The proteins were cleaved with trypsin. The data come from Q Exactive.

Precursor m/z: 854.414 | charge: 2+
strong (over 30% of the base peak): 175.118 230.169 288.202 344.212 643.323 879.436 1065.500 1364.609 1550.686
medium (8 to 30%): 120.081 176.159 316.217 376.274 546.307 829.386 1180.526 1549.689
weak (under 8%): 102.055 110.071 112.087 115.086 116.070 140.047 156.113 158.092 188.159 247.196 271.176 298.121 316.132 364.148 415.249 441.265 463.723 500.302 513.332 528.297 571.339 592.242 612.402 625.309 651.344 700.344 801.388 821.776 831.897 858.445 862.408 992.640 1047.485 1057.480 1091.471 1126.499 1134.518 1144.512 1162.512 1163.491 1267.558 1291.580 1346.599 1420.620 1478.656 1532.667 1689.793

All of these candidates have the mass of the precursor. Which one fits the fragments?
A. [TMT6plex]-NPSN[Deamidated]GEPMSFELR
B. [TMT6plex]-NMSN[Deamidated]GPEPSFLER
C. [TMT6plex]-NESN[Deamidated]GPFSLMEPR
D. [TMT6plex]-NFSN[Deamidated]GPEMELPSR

A; [TMT6plex]-NPSN[Deamidated]GEPMSFELR. Matched ions (b and y): 18 for A, 7 for B, 5 for C and 3 for D.

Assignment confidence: 99%
Fragment assignments:
m/z 175.118: y1
m/z 288.202: y2
m/z 651.344: y5
m/z 879.436: y7
m/z 1065.500: y9
m/z 1180.526: y10
m/z 1267.558: y11
m/z 1364.609: y12
m/z 344.212: b1
m/z 441.265: b2
m/z 528.297: b3
m/z 643.323: b4
m/z 700.344: b5
m/z 829.386: b6
m/z 1057.480: b8
m/z 1144.512: b9
m/z 1291.580: b10
m/z 1420.620: b11
m/z 158.092: y1-NH3
m/z 271.176: y2-NH3
m/z 546.307: y4-H2O
m/z 862.408: y7-NH3
m/z 1047.485: y9-H2O
m/z 1162.512: y10-H2O
m/z 1163.491: y10-NH3
m/z 1346.599: y12-H2O
m/z 625.309: b4-H2O
m/z 1126.499: b9-H2O
m/z 316.217: a1
m/z 500.302: a3
m/z 801.388: a6
m/z 298.121: internal PMS-H2O
m/z 316.132: internal PMS
m/z 364.148: internal SFE
m/z 592.242: internal PMSFE
m/z 102.055: immonium E
m/z 112.087: immonium R-NH3
m/z 120.081: immonium F
m/z 230.169: intact tag